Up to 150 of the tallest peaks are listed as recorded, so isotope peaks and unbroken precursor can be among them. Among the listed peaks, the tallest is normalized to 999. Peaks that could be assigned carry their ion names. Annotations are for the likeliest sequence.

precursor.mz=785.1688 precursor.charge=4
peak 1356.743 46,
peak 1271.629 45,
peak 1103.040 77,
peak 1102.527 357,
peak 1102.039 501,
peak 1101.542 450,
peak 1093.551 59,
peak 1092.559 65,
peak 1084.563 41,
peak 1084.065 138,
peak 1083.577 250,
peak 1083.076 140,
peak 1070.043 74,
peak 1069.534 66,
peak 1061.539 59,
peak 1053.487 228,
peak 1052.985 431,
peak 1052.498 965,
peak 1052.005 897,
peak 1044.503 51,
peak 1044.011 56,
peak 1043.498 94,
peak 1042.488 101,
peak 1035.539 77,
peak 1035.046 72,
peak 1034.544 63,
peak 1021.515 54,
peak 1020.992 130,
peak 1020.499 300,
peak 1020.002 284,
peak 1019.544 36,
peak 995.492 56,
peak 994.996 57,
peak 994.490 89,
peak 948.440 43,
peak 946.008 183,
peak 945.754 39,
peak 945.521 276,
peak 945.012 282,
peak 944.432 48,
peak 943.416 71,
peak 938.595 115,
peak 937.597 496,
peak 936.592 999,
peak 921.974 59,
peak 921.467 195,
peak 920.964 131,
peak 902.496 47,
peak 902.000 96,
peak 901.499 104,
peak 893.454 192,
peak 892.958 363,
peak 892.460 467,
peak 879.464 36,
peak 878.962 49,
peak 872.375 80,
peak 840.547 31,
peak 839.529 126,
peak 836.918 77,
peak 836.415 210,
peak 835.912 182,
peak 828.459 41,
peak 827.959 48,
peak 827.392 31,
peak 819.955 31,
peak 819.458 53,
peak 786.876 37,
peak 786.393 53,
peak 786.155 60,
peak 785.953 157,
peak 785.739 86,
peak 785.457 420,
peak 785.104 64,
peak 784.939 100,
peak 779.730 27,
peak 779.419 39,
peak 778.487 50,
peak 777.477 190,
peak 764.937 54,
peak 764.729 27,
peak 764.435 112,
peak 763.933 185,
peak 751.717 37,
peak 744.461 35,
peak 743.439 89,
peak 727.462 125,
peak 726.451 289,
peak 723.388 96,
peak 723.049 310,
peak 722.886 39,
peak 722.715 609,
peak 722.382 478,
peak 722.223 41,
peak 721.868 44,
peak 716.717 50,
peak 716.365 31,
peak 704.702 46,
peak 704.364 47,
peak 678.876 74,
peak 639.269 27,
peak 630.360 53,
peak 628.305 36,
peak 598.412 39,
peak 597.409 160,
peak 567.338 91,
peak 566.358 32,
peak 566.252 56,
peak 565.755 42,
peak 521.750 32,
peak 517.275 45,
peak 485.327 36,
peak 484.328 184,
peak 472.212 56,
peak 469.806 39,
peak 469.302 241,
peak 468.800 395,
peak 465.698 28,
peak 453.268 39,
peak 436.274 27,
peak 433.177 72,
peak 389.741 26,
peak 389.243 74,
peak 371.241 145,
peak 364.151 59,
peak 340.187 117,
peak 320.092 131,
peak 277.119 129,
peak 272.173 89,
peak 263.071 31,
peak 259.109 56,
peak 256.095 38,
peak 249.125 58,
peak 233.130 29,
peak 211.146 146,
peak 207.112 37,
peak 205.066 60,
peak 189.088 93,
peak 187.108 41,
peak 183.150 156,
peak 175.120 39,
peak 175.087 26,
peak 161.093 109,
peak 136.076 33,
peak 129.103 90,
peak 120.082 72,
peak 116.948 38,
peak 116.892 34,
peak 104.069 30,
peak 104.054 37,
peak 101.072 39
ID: not identified

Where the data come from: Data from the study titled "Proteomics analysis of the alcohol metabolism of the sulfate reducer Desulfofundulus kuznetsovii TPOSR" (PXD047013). The sample under study is from Desulfofundulus sp. TPOSR. Cleavage enzyme: trypsin. Recorded with HCD fragmentation (instrument: Orbitrap Exploris 480).